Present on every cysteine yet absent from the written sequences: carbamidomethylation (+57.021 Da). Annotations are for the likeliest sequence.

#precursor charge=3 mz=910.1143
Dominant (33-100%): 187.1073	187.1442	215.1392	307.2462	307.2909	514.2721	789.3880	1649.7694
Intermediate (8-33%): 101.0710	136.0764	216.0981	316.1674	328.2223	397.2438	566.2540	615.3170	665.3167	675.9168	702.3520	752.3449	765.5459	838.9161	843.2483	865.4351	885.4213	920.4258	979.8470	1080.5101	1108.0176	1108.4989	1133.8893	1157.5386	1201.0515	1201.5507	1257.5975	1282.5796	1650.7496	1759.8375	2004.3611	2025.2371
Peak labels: 187.1442 is a2; 215.1392 is b2; 789.3880 is y7; 1649.7694 is y15; 187.1073 is SV internal; 514.2721 is y4; 1201.5507 is y22^2+i; 920.4258 is y8; 1108.0176 is b21^2; 216.0981 is SQ internal; 1157.5386 is y21^2; 1282.5796 is y11; 1201.0515 is y22^2; 328.2223 is b3; 1257.5975 is y23^2; 397.2438 is b4-18; 702.3520 is y6; 615.3170 is y5; 101.0710 is imm(Q)
Call: TLLSVGGWQHPNGVFSQMSSTPQNR - 90%
Modifications: none | Elemental formula: C118H182N36O37S | Error: +0.9 ppm | Share of listed intensity explained: 59% | Cleavages seen: 10 of 24 | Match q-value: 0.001 | From protein: Putative catalytically inactive chitinase-like lectins (V5ICA0) | Protein positions: 119-143

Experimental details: The sample was obtained from Ixodes ricinus. Conditions of this sample: material: whole tick protein extract (pooled ticks). Protein cleavage by trypsin. Peptides were fragmented with HCD and the spectra were recorded on Q Exactive HF.